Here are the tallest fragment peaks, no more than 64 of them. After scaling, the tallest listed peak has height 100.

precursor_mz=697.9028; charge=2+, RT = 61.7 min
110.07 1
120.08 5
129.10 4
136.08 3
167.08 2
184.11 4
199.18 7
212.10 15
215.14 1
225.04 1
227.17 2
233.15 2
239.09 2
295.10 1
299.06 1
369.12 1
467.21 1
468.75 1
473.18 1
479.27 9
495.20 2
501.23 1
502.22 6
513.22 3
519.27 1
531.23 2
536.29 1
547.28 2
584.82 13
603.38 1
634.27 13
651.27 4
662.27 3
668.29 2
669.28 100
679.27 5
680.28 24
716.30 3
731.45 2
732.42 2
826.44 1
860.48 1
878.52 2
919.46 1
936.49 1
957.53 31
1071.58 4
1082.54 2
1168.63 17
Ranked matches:
  IIPNPQERTLTL (confidence 99%)
Mods: none | Formula: C62H107N17O19 | Bond coverage: 7 of 11 | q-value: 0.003 | Protein: Heat shock protein HSP 90-beta (HSP90AB1, P08238) | Residues: 75-86 | Neutral mass: 1393.791 Da | Residues the ladder does not order: R8-L10, T11-L12
Annotated peaks:
110.07 1 ?
120.08 5 ?
129.10 4 ?
136.08 3 ?
167.08 2 ?
184.11 4 ?
199.18 7 a(2)
212.10 15 ?
215.14 1 y(2)-H2O
225.04 1 ?
227.17 2 b(2)
233.15 2 y(2)
239.09 2 ?
295.10 1 ?
299.06 1 ?
369.12 1 ?
467.21 1 ?
468.75 1 ?
473.18 1 ?
479.27 9 y(8)++
495.20 2 ?
501.23 1 ?
502.22 6 ?
513.22 3 ?
519.27 1 ?
531.23 2 ?
536.29 1 y(9)++
547.28 2 ?
584.82 13 y(10)++
603.38 1 y(5)
634.27 13 ?
651.27 4 ?
662.27 3 ?
668.29 2 ?
669.28 100 ?
679.27 5 ?
680.28 24 ?
716.30 3 ?
731.45 2 ?
732.42 2 y(6)
826.44 1 ?
860.48 1 y(7)
878.52 2 ?
919.46 1 ?
936.49 1 ?
957.53 31 y(8)
1071.58 4 y(9)
1082.54 2 ?
1168.63 17 y(10)

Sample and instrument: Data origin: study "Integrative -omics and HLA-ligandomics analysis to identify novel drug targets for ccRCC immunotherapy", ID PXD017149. The sample analysed here came from Homo sapiens. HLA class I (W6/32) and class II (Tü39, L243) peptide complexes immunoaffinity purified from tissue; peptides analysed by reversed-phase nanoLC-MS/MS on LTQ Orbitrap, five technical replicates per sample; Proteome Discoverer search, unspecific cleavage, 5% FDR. Experimental condition: material: tumor tissue; clinical group: clear cell renal cell carcinoma; extract: HLA class II peptides (Tü39 and L243 immunoprecipitation). There was no protease digestion in this experiment. The peptide ions were fragmented by HCD; the mass spectrometer was LTQ Orbitrap.